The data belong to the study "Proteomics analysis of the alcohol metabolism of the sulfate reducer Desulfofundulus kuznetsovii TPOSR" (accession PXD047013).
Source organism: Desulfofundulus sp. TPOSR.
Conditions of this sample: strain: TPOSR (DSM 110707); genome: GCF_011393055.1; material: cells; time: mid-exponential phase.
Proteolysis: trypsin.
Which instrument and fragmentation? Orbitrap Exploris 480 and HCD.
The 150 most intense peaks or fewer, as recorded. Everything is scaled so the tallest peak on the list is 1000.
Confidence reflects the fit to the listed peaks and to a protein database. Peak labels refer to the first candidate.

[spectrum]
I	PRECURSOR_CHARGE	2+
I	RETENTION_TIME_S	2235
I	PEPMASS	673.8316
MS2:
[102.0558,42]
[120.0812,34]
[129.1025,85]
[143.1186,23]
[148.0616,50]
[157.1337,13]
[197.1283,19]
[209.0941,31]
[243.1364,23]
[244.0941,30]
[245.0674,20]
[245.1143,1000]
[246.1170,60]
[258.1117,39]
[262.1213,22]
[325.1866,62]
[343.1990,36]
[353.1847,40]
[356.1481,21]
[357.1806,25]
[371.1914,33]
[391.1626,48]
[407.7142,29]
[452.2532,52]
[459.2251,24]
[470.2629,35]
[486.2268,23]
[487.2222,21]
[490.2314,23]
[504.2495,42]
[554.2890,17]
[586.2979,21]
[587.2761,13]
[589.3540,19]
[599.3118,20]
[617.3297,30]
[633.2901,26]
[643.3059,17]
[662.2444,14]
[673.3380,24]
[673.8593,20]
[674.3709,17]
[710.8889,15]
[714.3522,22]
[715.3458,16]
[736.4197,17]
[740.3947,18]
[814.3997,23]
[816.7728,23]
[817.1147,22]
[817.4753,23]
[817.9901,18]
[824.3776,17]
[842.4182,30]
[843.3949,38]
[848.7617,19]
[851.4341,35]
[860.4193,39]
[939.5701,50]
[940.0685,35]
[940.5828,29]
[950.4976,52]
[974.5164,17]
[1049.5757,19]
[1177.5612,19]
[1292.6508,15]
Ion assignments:
- 245.11: y2+
- 246.12: y2+ 13C
- 452.25: b5-H2O+
- 148.06: y1+
- 391.16: internal FNE
- 102.06: a1+
- 504.25: internal FNEL
- 353.18: b4-H2O+
- 258.11: b3+
- 860.42: b8+
- 843.39: b8-NH3+
- 343.20: a4+
- 470.26: b5+
- 120.08: immonium F
- 371.19: b4+
- 244.09: internal NE
- 617.33: b6+
- 842.42: b8-H2O+
- 357.18: internal NEL
- 243.14: internal EL
- 490.23: internal VFNE
- 714.35: b7-NH3+
- 262.12: internal FN
- 356.15: y3-H2O+
- 599.31: b6-H2O+
ID: EAGIVFNELEPE
Conf.: firm, 99%
Runners-up: -
Mods: none
Molecular formula: C60H91N13O22
Calculated monoisotopic mass: 1345.6402 Da
Mass error: +6.3 ppm
Explained intensity: 64%
Bonds covered: 7 of 11
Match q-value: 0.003